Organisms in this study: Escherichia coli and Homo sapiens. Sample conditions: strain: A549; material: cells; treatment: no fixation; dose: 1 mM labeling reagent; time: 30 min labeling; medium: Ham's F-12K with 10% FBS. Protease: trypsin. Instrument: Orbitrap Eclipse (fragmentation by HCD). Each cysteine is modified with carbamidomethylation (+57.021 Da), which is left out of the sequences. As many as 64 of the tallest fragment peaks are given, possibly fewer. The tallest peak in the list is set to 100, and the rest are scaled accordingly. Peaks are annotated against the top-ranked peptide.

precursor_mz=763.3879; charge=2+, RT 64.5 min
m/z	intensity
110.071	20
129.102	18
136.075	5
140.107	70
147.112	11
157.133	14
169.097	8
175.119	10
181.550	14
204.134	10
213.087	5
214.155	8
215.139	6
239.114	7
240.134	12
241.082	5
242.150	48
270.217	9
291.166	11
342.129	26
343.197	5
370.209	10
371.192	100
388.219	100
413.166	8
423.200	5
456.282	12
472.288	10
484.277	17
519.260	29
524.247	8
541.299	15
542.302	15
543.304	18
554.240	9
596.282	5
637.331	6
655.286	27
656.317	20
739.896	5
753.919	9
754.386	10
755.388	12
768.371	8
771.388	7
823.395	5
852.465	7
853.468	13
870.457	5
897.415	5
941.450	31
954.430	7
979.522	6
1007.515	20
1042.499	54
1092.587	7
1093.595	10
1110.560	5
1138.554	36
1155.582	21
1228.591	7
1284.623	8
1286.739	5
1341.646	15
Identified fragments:
mz,ion
147.11,y1
204.13,y2
291.17,y3
388.22,y4
519.26,y5
656.32,y6
755.39,y7
941.45,y9
1042.50,y10
1155.58,y11
1284.62,y12
1341.65,y13
242.15,b2
371.19,b3
484.28,b4
771.39,b7
870.46,b8
1007.52,b9
1138.55,b10
129.10,y1-H2O
370.21,y4-H2O
157.13,a1
214.16,a2
343.20,a3
456.28,a4
979.52,a9
1110.56,a10
754.39,precursor-H2O^2
215.14,internal IT
423.20,internal GEVH
110.07,H immonium
Ranking: {"K[+56.0262]GEITGEVHMPSGK": "good, 85%"}
Chemical formula: C65H108N18O22S
Precursor error: +0.4 ppm
Bonds covered: 12 of 13
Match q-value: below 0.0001
Protein match: Filamin-B (FLNB, O75369)
Location: 1757-1770
Organism: Homo sapiens
Observed mass: 1524.761 Da
Residues whose order the peaks leave open: G6-E7